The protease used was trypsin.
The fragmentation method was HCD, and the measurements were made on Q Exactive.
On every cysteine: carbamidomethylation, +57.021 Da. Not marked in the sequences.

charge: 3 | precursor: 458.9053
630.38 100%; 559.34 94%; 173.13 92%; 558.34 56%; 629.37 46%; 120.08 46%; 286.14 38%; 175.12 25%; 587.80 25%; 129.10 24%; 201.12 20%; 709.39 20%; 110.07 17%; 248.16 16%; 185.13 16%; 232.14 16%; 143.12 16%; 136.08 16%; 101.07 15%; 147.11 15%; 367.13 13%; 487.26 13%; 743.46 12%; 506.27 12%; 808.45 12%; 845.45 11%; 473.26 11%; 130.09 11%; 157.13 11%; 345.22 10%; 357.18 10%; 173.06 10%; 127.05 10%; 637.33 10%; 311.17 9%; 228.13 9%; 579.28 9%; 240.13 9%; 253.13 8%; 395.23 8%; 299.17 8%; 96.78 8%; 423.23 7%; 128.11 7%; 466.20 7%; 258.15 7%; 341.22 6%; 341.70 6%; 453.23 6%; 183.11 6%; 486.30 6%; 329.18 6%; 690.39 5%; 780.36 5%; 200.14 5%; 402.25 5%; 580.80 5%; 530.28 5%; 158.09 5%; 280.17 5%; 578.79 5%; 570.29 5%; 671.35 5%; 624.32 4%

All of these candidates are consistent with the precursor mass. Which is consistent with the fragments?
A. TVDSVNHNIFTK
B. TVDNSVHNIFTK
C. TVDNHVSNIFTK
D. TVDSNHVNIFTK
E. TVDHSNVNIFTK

C, which is TVDNHVSNIFTK. Per candidate, the matched b and y ions number 7 for A, 8 for B, 10 for C, 7 for D and 7 for E.

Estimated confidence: 0.99
Identified fragments:
110.07 imm. H
120.08 imm. F
129.10 y_1-18
130.09 y_1-17
147.11 y_1
173.13 a_2
183.11 b_2-18
201.12 b_2
248.16 y_2
367.13 internal-DNH
395.23 y_3
453.23 parent-17(3+)
466.20 internal-VDNH
473.26 y_8(2+)
530.28 y_9(2+)
578.79 y_10-18(2+)
579.28 y_10-17(2+)
587.80 y_10(2+)
637.33 y_11(2+)
709.39 y_6
808.45 y_7